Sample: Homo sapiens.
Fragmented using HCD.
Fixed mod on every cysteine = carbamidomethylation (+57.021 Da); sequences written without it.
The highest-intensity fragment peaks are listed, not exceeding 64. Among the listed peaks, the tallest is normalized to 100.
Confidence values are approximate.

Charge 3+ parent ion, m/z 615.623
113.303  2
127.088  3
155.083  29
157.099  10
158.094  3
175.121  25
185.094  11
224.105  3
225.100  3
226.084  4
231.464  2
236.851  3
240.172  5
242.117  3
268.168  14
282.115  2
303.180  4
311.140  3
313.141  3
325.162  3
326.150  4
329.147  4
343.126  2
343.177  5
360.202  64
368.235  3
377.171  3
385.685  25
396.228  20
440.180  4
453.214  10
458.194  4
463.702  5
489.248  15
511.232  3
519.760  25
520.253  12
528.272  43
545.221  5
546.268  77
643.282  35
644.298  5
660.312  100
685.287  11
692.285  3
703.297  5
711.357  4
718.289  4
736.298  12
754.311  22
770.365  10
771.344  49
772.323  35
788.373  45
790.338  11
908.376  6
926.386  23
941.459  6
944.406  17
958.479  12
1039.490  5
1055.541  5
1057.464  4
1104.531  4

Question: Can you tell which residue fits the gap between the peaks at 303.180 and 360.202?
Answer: The peaks are 57.022 apart, matching glycine (G) with residue mass 57.021.

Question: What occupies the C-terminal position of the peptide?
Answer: That is arginine (R).

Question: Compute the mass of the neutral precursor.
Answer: With 1.00728 as the proton mass, (m/z − 1.00728) × 3 = 1843.847 Da.

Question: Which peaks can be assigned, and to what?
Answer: {"y1": 175.121, "y2": 303.180, "y3": 360.202, "y4": 489.248, "y5": 546.268, "y6": 660.312, "y7": 788.373, "y9": 958.479, "y10": 1055.541, "y10(2+)": 528.272, "b2": 185.094, "b4": 329.147, "b6": 545.221, "b8": 703.297, "b11": 944.406, "y1-NH3": 158.094, "y3-NH3": 343.177, "y6-NH3": 643.282, "y7-H2O": 770.365, "y7-NH3": 771.344, "y7-H2O(2+)": 385.685, "y9-NH3": 941.459, "y10-NH3(2+)": 519.760, "b4-H2O": 311.140, "b8-H2O": 685.287, "b9-H2O": 772.323, "b11-H2O": 926.386, "b12-H2O": 1039.490, "a2": 157.099, "PG-CO internal": 127.088, "PG internal": 155.083, "PSG-H2O internal": 224.105, "PSG internal": 242.117, "PGL internal": 268.168, "PGLQ internal": 396.228, "PSGSE internal": 458.194}

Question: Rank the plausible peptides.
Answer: SPSGSETGSPGLQNGEGQR
Match confidence: 95%
Close rivals: -

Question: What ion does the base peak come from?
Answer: m/z 660.312 is y6: the last 6 residues (NGEGQR), charge 1+.

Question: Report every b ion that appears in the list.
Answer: b2, b4, b6, b8 and b11.

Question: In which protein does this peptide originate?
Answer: Dematin (DMTN, Q08495), residues 307 to 325.

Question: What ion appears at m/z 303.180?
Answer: The signal at m/z 303.180 corresponds to y2, namely the last 2 residues (QR), charge 1+.